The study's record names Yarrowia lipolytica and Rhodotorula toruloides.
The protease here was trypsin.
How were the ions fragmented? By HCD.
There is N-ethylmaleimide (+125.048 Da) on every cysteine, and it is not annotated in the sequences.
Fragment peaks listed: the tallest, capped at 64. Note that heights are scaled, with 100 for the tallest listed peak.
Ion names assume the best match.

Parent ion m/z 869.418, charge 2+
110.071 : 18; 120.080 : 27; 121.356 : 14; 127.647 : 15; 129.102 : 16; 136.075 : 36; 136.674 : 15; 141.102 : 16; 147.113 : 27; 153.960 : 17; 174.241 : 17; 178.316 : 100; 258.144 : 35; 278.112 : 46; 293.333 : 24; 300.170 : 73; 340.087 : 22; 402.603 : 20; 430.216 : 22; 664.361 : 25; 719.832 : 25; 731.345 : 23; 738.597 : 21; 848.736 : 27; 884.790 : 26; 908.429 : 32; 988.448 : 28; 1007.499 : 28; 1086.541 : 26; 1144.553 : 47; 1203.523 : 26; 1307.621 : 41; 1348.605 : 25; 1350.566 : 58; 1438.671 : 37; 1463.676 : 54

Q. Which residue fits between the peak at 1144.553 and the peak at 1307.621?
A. The gap comes to 163.068. The residue that fits is tyrosine (Y), residue mass 163.063.

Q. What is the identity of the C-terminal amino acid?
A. Lysine, written K.

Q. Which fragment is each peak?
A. y1 +K = 147.11, y5 = 664.36, y7 +ED = 908.43, y8 +V = 1007.50, y9 +H = 1144.55, y10 +Y = 1307.62, y11 +M = 1438.67, y11++ = 719.83, b2 +LW = 300.17, b5 +MYH = 731.35, b9 = 1203.52, b10 +F = 1350.57, b11 +I = 1463.68, y1-H2O = 129.10, y2-NH3 = 258.14, immonium H = 110.07, immonium F = 120.08, immonium Y = 136.08

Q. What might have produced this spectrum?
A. LWMYHVEDEFIQK
Posterior probability: 99%

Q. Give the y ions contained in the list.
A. y1, y5, y7, y8, y9, y10 and y11.